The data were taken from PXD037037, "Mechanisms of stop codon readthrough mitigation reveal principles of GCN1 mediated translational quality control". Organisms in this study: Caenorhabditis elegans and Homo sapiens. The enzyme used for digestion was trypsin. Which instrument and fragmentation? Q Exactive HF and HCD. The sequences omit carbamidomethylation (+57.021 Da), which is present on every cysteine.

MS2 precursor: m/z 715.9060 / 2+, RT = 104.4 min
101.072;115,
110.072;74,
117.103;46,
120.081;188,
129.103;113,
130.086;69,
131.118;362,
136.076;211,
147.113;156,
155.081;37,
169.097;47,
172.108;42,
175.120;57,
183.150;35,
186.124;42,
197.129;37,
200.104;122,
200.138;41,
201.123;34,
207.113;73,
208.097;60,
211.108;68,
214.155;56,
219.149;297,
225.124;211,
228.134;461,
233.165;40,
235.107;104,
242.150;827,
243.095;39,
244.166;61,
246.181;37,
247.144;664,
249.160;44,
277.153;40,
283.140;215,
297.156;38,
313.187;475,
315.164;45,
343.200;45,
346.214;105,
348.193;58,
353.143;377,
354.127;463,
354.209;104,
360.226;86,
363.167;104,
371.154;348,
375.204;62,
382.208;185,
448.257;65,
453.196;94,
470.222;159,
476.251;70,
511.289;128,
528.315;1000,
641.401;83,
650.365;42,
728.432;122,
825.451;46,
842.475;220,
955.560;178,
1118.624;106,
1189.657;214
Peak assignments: 147.113 (y1 +K), 246.181 (y2 +V), 360.226 (y3 +N), 528.315 (y5 +PA), 641.401 (y6 +L), 728.432 (y7 +S), 842.475 (y8 +N), 955.560 (y9 +L), 1118.624 (y10 +Y), 1189.657 (y11 +A), 242.150 (b2 +IQ), 313.187 (b3 +A), 476.251 (b4 +Y), 129.103 (y1-H2O), 130.086 (y1-NH3), 343.200 (y3-NH3), 511.289 (y5-NH3), 825.451 (y8-NH3), 225.124 (b2-NH3), 214.155 (a2), 448.257 (a4), 169.097 (PA internal), 172.108 (QA-CO internal), 200.104 (QA internal), 200.138 (LN-CO internal), 201.123 (SL internal), 207.113 (AY-CO internal), 228.134 (LN internal), 235.107 (AY internal), 249.160 (YL-CO internal), 277.153 (YL internal), 283.140 (PAN internal), 297.156 (LNS-H2O internal), 315.164 (LNS internal), 348.193 (AYL internal), 363.167 (QAY internal), 382.208 (PANV internal), 101.072 (immonium Q), 136.076 (immonium Y)
Sequence: IQAYLNSLPANVK 99%
Theoretical neutral mass: 1429.7929 Da
Precursor mass error: +3.2 ppm
Bonds covered: 10 of 12
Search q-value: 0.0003
Protein's organism: Caenorhabditis elegans
Precursor neutral mass: 1429.797 Da
Stretches of unproven order: I1-Q2, P9-A10